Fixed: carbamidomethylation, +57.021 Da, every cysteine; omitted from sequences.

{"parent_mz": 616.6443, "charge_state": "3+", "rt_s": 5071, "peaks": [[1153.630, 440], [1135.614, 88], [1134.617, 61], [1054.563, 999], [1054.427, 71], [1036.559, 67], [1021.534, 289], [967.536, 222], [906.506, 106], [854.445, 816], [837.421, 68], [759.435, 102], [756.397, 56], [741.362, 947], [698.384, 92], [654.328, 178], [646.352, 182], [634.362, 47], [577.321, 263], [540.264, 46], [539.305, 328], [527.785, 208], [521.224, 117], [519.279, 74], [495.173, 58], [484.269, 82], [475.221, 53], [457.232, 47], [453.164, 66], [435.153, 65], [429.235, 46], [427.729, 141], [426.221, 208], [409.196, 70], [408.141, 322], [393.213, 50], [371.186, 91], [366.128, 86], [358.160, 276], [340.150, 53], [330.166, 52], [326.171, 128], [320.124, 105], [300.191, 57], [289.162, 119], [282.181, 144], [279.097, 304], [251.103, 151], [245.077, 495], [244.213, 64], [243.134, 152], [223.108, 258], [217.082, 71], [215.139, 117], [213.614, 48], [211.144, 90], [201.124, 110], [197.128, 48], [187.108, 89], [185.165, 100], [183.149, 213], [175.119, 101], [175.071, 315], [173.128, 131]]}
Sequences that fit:
1. SSYDEIVSLLSDLHNR	0.99
PTMs: none; Monoisotopic mass: 1846.9061 Da; Error: +2.7 ppm; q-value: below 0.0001; Observed mass: 1846.911 Da
Peak identities:
| m/z | ion |
|---|---|
| 173.13 | internal SL-CO |
| 175.07 | b2 |
| 175.12 | y1 |
| 187.11 | internal VS |
| 201.12 | internal SL |
| 213.61 | y3(2+) |
| 215.14 | internal EI-CO |
| 217.08 | internal DE-CO |
| 223.11 | internal SY-CO |
| 243.13 | internal EI |
| 245.08 | internal DE |
| 251.10 | internal SY |
| 279.10 | internal YD |
| 282.18 | internal IVS-H2O |
| 289.16 | y2 |
| 300.19 | internal IVS |
| 320.12 | b3-H2O |
| 340.15 | internal DEI-H2O |
| 358.16 | internal DEI |
| 366.13 | internal SYD |
| 371.19 | y6(2+) |
| 408.14 | internal YDE |
| 409.20 | y3-NH3 |
| 426.22 | y3 |
| 427.73 | y7(2+) |
| 429.24 | internal EIVS |
| 435.15 | b4-H2O |
| 453.16 | b4 |
| 457.23 | internal DEIV |
| 484.27 | y8(2+) |
| 495.17 | internal SYDE |
| 519.28 | y9-NH3(2+) |
| 521.22 | internal YDEI |
| 527.79 | y9(2+) |
| 539.31 | y4 |
| 577.32 | y10(2+) |
| 654.33 | y5 |
| 698.38 | y12(2+) |
| 741.36 | y6 |
| 854.45 | y7 |
| 967.54 | y8 |
| 1036.56 | y9-H2O |
| 1054.56 | y9 |
| 1135.61 | y10-H2O |
| 1153.63 | y10 |

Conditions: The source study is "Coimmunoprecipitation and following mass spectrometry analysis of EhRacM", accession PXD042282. The sample comes from Entamoeba histolytica HM-1:IMSS. Experimental condition: strain: HM-1:IMSS; material: trophozoites; genotype: HA-EhRacM overexpression; treatment: DSP crosslinking; medium: BIS medium; extract: anti-HA co-immunoprecipitation eluate. Enzymatic digestion was performed using trypsin. The data come from Orbitrap Fusion Lumos.